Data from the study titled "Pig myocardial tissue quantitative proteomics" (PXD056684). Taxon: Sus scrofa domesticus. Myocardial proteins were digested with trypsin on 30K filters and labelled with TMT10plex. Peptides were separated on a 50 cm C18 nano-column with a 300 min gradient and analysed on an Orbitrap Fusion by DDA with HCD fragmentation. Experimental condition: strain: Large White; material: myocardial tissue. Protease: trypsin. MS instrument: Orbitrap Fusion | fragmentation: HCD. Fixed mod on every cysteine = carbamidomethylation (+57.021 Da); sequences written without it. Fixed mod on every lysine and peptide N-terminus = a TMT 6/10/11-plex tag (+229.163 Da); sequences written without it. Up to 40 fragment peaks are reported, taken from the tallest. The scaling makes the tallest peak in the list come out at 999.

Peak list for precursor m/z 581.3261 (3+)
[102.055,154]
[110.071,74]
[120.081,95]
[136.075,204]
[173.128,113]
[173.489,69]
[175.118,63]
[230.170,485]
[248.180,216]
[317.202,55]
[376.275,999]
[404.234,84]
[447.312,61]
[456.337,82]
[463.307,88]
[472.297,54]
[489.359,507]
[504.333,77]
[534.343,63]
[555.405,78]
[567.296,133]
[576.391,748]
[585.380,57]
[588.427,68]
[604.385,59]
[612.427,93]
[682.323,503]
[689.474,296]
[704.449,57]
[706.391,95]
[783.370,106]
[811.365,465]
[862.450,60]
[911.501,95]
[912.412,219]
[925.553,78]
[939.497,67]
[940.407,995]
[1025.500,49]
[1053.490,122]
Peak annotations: 102.055 = E immonium, 136.075 = Y immonium, 230.170 = whole tag, 317.202 = b1, 376.275 = y1, 404.234 = b2, 489.359 = y2, 567.296 = b3, 576.391 = y3, 682.323 = b4, 689.474 = y4, 783.370 = a5, 811.365 = b5, 912.412 = a6, 940.407 = b6, 1025.500 = a7, 1053.490 = b7
Proposed sequence: SSYDEEIISLK
Estimated probability: 99%
PTMs: only the fixed ones | Monoisotopic mass: 1740.9551 Da | Precursor mass error: +0.8 ppm | Measured neutral mass: 1740.956 Da | Order taken from the database: none
Likely co-fragmented peptide: ILVGPSEIGDASK (3+), giving 456.337 = b2, 463.307 = y2, 534.343 = y3, 555.405 = b3, 612.427 = b4, 706.391 = y5, 925.553 = b7